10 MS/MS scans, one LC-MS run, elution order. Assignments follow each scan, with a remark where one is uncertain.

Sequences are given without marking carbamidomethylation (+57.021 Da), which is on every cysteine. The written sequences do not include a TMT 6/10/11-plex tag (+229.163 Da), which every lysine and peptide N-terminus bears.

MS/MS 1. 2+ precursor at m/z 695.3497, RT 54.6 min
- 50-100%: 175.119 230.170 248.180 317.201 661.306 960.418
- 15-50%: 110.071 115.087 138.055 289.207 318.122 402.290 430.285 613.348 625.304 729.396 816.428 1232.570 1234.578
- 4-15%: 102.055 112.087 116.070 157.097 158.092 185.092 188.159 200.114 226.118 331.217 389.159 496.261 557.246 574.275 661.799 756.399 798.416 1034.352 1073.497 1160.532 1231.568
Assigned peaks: R-NH3 immonium (112.087), internal PS-CO (157.097), y1-NH3 (158.092), y1 (175.119), internal PS (185.092), tag ion (230.170), a1 (289.207), b1 (317.201), y2-NH3 (318.122), y3-NH3 (389.159), a2 (402.290), b2 (430.285), y5-NH3 (557.246), y5 (574.275), y6 (661.306), b5 (729.396), b6-H2O (798.416), b6 (816.428), y9 (960.418), y10 (1073.497)
Candidate sequences: {"SLPSDSPAACR": "secure, 98%"}
Mods: only the fixed ones
Molecular formula: C54[13C]4H97N16[15N]O20S
Mass error: -5.2 ppm
Matched intensity: 68%
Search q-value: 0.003
Taxon: Mus musculus
Order not fixed by the main ion series: P3-D5, P7-C10

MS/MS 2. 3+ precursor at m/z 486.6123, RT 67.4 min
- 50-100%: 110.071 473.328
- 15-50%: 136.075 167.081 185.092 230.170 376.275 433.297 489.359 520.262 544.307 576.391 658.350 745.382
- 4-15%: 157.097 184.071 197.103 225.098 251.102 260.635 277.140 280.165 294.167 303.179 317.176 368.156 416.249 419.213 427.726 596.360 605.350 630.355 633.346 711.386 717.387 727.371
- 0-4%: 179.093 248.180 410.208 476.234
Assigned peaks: H immonium (110.071), internal SH-CO (197.103), internal SH (225.098), tag ion (230.170), y1 (376.275), b1 (416.249), b6-H2O++ (476.234), y2 (489.359), b2 (544.307), y3 (576.391), a3 (630.355), b3 (658.350), a4 (717.387), b4-H2O (727.371), b4 (745.382)
Candidate sequences: {"WQNSHSIK": "secure, 99%"}
Mods: only the fixed ones
Molecular formula: C60[13C]8H106N16[15N]2O17
Mass error: -2.9 ppm
Matched intensity: 54%
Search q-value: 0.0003
Order not fixed by the main ion series: none

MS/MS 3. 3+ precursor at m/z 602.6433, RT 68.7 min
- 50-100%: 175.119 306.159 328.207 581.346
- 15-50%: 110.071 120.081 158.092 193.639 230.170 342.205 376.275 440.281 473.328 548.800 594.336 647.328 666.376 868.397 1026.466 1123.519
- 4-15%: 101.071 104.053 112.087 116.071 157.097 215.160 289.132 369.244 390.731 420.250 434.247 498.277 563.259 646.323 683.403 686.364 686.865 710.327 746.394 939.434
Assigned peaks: Q immonium (101.071), M immonium (104.053), R-NH3 immonium (112.087), F immonium (120.081), y1-NH3 (158.092), y1 (175.119), b1++ (193.639), tag ion (230.170), y2-NH3 (289.132), y2 (306.159), b4++ (342.205), b5++ (390.731), b6++ (434.247), b2-NH3 (440.281), b8++ (498.277), b9++ (548.800), y4 (563.259), b4-NH3 (666.376), b4 (683.403), b11++ (686.364), b11++ 13C (686.865), y5 (710.327), y7 (868.397), y8 (939.434), y9 (1026.466), y10 (1123.519)
Candidate sequences: {"RAPEPSAGTFQEMR": "secure, 99%"}
Mods: only the fixed ones
Molecular formula: C74[13C]4H125N22[15N]O24S
Mass error: -0.7 ppm
Matched intensity: 60%
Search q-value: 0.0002
Taxon: Mus musculus
Order not fixed by the main ion series: A2-E4

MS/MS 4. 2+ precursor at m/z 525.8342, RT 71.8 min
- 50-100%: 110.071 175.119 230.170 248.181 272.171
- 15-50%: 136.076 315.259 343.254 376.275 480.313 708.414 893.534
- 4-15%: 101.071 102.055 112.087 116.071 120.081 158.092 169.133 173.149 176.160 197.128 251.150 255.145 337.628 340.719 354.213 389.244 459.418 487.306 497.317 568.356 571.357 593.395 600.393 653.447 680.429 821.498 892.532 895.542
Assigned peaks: H immonium (110.071), R-NH3 immonium (112.087), y1-NH3 (158.092), y1 (175.119), tag ion (230.170), a1 (315.259), b4++ (340.719), b1 (343.254), y3-NH3 (354.213), b5++ (389.244), b2 (480.313), y5 (571.357), b3 (593.395), b4 (680.429), y6 (708.414)
Candidate sequences: {"LHLSPVR": "favoured, 80%", "IHISPVR": "outside chance, 15%"}

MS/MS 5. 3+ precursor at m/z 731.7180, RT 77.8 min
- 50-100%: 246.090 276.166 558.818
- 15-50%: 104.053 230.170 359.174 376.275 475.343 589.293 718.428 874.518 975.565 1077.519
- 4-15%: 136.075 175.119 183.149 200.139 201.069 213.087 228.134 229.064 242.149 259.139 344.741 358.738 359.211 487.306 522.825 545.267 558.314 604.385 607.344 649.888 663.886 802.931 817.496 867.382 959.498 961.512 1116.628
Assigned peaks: Y immonium (136.075), y1 (175.119), internal DP (213.087), tag ion (230.170), y2-NH3 (259.139), y2 (276.166), b2++ (358.738), b1 (359.211), b6++ (558.818), y5 (589.293), b7++ (607.344), b8++ (663.886), b10++ (802.931), y7 (867.382), b13++ (959.498), y9 (1077.519), b6 (1116.628)
Candidate sequences: {"EKPSTDPLYDTPDTR": "secure, 99%"}
Mods: only the fixed ones
Molecular formula: C90[13C]8H155N21[15N]2O33
Mass error: -2.1 ppm
Matched intensity: 54%
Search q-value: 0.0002
Taxon: Mus musculus
Order not fixed by the main ion series: P3-D6, Y9-D10, T11-D13

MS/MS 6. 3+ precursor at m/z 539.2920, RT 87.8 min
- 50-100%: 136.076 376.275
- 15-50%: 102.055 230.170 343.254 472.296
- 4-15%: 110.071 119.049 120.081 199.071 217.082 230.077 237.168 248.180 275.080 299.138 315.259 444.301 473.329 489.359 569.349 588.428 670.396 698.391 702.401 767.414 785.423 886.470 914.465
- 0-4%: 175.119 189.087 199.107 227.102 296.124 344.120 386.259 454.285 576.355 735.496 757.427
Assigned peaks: E immonium (102.055), Y immonium (136.076), internal ES-CO (189.087), internal ES-H2O (199.071), internal EP-CO (199.107), internal ES (217.082), internal EP (227.102), tag ion (230.170), a1 (315.259), b1 (343.254), y1 (376.275), a2 (444.301), b2-H2O (454.285), b2 (472.296), b3 (569.349), a4 (670.396), b4 (698.391), y3 (702.401), a5 (757.427), b5-H2O (767.414), b5 (785.423), a6 (886.470), b6 (914.465)
Candidate sequences: {"LEPESEYYK": "secure, 99%"}
Mods: only the fixed ones
Molecular formula: C69[13C]8H116N12[15N]2O23
Mass error: -0.3 ppm
Matched intensity: 81%
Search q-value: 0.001
Taxon: Mus musculus
Order not fixed by the main ion series: none

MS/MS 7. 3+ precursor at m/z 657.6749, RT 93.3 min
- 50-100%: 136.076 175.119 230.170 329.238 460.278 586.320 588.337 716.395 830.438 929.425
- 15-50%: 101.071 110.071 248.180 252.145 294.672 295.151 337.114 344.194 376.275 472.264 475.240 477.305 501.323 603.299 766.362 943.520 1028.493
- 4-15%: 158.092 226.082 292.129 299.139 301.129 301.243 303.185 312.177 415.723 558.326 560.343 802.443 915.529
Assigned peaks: Q immonium (101.071), H immonium (110.071), Y immonium (136.076), y1-NH3 (158.092), y1 (175.119), tag ion (230.170), internal YQ (292.129), y2-NH3 (295.151), internal YH (301.129), a1 (301.243), y2 (312.177), b1 (329.238), b2 (460.278), y3 (475.240), a3 (560.343), b3 (588.337), y4 (603.299), b4 (716.395), y5 (766.362), a5 (802.443), b5 (830.438), a6 (915.529), y6 (929.425), b6 (943.520), y7 (1028.493)
Candidate sequences: {"VMQQNLVYYQYHR": "secure, 99%"}
Mods: only the fixed ones
Molecular formula: C87[13C]4H136N23[15N]O23S
Mass error: -0.3 ppm
Matched intensity: 78%
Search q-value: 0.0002
Taxon: Mus musculus
Order not fixed by the main ion series: none

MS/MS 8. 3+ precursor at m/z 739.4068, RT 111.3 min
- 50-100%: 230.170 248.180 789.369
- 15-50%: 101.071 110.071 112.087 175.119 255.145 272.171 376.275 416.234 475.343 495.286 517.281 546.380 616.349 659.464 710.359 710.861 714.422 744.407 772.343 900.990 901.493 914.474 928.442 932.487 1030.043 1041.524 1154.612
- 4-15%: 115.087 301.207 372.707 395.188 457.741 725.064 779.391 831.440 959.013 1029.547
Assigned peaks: Q immonium (101.071), R-NH3 immonium (112.087), y1 (175.119), tag ion (230.170), y2-NH3 (255.145), y2 (272.171), b1 (301.207), y6++ (395.188), b2 (416.234), b3 (517.281), b4 (616.349), b11++ (714.422), b5 (744.407), y6-NH3 (772.343), y6 (789.369), b6 (831.440), y15++ (900.990), y15++ 13C (901.493), b7-H2O (914.474), y7-NH3 (928.442), b7 (932.487), y8-NH3 (1041.524), y9-NH3 (1154.612)
Candidate sequences: {"ADTVQSTILLRPPYCPR": "secure, 99%"}
Mods: only the fixed ones
Molecular formula: C95[13C]4H163N26[15N]O28S
Mass error: -0.0 ppm
Matched intensity: 59%
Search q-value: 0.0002
Taxon: Mus musculus
Order not fixed by the main ion series: I8-R11, P12-C15

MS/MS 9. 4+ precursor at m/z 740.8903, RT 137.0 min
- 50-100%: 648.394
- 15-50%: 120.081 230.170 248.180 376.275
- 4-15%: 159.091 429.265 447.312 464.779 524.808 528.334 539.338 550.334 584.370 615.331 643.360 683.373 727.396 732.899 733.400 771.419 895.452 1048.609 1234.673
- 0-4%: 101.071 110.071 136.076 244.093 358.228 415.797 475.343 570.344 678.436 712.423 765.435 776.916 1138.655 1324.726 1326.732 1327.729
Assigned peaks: Q immonium (101.071), F immonium (120.081), tag ion (230.170), b1 (358.228), y1 (376.275), b2 (429.265), b3 (528.334), internal PKD (570.344), b4 (643.360), y3 (683.373), y8++ (732.899), y8++ 13C (733.400), b5 (771.419), y5 (895.452)
Candidate sequences: {"QAVDQISSGFFSPKDPDCFK": "probable, 90%"}
Mods: only the fixed ones
Molecular formula: C125[13C]12H209N28[15N]3O39S
Mass error: -1.3 ppm
Matched intensity: 38%
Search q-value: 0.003
Taxon: Mus musculus
Order not fixed by the main ion series: I6-S12, P13-D15, P16-D17, C18-F19

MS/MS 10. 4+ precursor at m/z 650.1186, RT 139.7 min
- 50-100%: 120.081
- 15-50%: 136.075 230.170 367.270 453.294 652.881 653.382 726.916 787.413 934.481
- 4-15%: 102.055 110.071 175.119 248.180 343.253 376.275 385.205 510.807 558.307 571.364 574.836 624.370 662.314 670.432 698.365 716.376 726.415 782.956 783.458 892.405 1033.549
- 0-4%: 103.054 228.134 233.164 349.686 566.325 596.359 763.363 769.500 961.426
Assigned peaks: F immonium (120.081), internal VQ (228.134), tag ion (230.170), y2++ (367.270), y1 (376.275), y4++ (453.294), y5++ (510.807), b3 (558.307), y6-NH3++ (566.325), y6++ (574.836), y7++ (624.370), y8++ (652.881), y8++ 13C (653.382), b5-H2O (698.365), b5 (716.376), y9++ (726.415), y9++ 13C (726.916), y10++ (782.956), y10++ 13C (783.458), b6 (787.413), b7 (934.481), b8 (1033.549)
Candidate sequences: {"NVDGTAFVIFGVQDGDKK": "secure, 99%"}
Mods: only the fixed ones
Molecular formula: C109[13C]12H192N25[15N]3O34
Mass error: -0.6 ppm
Matched intensity: 77%
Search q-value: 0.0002
Taxon: Mus musculus
Order not fixed by the main ion series: N1-D3, G4-T5, G15-D16

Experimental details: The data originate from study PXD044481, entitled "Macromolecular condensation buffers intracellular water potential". Organism of origin: Mus musculus. The sample: material: primary lung fibroblasts; tmt channels: control, hypoosmotic, hyperosmotic, low temperature, high temperature (duplicates) mixed in one run. Digestion protease: trypsin. The peptide ions were fragmented by HCD; the mass spectrometer was Q Exactive.